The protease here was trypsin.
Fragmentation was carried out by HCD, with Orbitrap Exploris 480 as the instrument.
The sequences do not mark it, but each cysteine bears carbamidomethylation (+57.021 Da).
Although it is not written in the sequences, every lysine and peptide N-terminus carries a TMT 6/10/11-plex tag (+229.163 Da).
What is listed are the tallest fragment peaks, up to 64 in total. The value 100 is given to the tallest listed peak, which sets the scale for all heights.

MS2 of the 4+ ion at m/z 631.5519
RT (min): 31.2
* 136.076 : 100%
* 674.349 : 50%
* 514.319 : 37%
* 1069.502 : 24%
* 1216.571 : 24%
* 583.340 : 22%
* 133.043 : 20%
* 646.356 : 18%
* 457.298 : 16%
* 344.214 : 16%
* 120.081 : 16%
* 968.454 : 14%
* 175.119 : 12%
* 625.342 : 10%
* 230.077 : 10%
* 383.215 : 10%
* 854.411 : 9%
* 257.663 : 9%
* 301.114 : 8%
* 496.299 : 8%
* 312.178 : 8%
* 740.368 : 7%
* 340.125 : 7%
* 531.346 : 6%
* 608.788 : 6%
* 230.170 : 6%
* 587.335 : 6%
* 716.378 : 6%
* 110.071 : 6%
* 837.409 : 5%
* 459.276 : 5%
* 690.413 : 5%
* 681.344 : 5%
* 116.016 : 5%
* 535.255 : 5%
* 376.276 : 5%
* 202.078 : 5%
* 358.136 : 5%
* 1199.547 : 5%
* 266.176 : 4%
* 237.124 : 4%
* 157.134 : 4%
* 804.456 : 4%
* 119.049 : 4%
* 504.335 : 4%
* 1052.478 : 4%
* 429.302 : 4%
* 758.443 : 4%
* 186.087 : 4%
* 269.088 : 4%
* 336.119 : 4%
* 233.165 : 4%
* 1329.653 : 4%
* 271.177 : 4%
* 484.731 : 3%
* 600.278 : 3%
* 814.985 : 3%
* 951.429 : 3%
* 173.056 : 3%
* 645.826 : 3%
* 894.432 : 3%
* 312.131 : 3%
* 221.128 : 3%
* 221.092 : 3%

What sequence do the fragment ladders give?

The precursor's neutral mass is 2522.178 Da, given m/z 631.5519 and charge 4+.

y series, C-terminal residue first, counted from water plus a proton (19.018):
y1 175.119: +156.101 = R
y2 312.178: +137.059 = H
y3 383.215: +71.037 = A
y4 496.299: +113.084 = L/I
y5 625.342: +129.043 = E
y6 740.368: +115.026 = D
y7 854.411: +114.043 = N
y8 968.454: +114.043 = N
y9 1069.502: +101.048 = T
y10 1216.571: +147.069 = F
y11 1329.653: +113.082 = L/I
Gap from the last y ion to MH+: 1193.53 = an open gap

b ions in order from the N-terminus, measured from a proton (1.007):
b1 344.214: +343.207 = N with the terminal +229.16
b2 457.298: +113.084 = L/I
b3 514.319: +57.021 = G
b4 674.349: +160.030 = C(+57.02)
b5 837.409: +163.060 = Y
b6 894.432: +57.023 = G

Given the precursor mass, the b ion at 894.432 and the y ion at 1329.653 break bonds that are 300.11 apart: a gap (could be H + Y, or N + W, in either order)

These singly charged ions give only part of the sequence: NLGCYG[300.11 Da]LFTNNDELAHR. I and L are not distinguished.

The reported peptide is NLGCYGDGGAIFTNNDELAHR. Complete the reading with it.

300.11 Da is DGGA, whose residues add up to 300.107.
Whole peptide: calculated 2522.181 Da, measured 2522.178.

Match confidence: 99%
Peak identities: 136.076 [imm(Y)] | 674.349 [b4] | 514.319 [b3] | 1069.502 [y9] | 1216.571 [y10] | 133.043 [imm(C(cam))] | 646.356 [a4] | 457.298 [b2] | 344.214 [b1] | 120.081 [imm(F)] | 968.454 [y8] | 175.119 [y1] | 625.342 [y5] | 230.077 [int ND] | 383.215 [y3] | 854.411 [y7] | 301.114 [int DGGA] | 496.299 [y4] | 312.178 [y2] | 740.368 [y6] | 608.788 [y10++] | 230.170 [whole tag] | 110.071 [imm(H)] | 837.409 [b5] | 535.255 [y9++] | 1199.547 [y10-NH3] | 1052.478 [y9-NH3] | 429.302 [a2] | 186.087 [int GGA] | 336.119 [int YGD] | 1329.653 [y11] | 484.731 [y8++] | 600.278 [y10-NH3++] | 951.429 [y8-NH3] | 173.056 [int GD] | 894.432 [b6] | 221.092 [int YG]